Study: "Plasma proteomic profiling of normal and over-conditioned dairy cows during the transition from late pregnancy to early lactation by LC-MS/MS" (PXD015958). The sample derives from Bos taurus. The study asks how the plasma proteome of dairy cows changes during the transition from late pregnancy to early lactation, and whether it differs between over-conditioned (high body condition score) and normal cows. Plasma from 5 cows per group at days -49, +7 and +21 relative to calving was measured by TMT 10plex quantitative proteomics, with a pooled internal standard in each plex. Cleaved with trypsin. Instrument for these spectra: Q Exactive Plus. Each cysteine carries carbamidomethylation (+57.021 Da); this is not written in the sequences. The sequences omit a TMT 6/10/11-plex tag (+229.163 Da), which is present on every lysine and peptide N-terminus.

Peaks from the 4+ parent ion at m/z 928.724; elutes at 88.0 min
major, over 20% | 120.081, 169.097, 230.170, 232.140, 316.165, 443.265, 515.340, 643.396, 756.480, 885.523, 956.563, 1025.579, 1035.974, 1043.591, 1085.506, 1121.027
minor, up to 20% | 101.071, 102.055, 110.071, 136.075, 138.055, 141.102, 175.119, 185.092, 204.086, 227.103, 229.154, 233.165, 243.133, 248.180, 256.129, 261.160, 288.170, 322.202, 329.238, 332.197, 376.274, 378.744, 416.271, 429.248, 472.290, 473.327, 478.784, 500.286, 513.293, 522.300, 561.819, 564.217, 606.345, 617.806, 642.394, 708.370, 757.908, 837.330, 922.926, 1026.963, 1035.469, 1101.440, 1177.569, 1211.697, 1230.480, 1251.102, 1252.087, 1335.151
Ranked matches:
- VSVQLEASPAFLAVPEKEQETYCICGN[+0.9840]GR (99%)
Mods: deamidation on N27 | Elemental formula: C156[13C]8H261N39[15N]2O52S2 | Share of listed intensity explained: 79% | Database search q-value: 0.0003 | Protein's organism: Bos taurus | Precursor neutral mass: 3710.867 Da | Order not fixed by the main ion series: P9-A10, P15-E16, K17-Q19, T21-Y22, C23-I24, C25-N27
Labelled peaks:
- 101.071: imm. Q
- 102.055: imm. E
- 120.081: imm. F
- 136.075: imm. Y
- 141.102: int. PA-CO
- 169.097: int. PA
- 175.119: y1
- 185.092: int. SP
- 227.103: int. PE
- 230.170: cleaved tag
- 232.140: y2
- 233.165: int. FL-CO
- 243.133: int. LE
- 256.129: int. ASP
- 261.160: int. FL
- 316.165: int. PAF
- 329.238: b1
- 332.197: int. AFL
- 416.271: b2
- 429.248: int. PAFL
- 500.286: int. PAFLA
- 515.340: b3
- 564.217: y5
- 643.396: b4
- 756.480: b5
- 837.330: y7
- 885.523: b6
- 922.926: y13^2
- 956.563: b7
- 1025.579: b8-H2O
- 1026.963: y15-H2O^2
- 1035.974: y15^2
- 1043.591: b8
- 1085.506: y16^2
- 1101.440: y9
- 1121.027: y17^2
- 1177.569: y18^2
- 1230.480: y10
- 1251.102: y19^2
- 1335.151: y21^2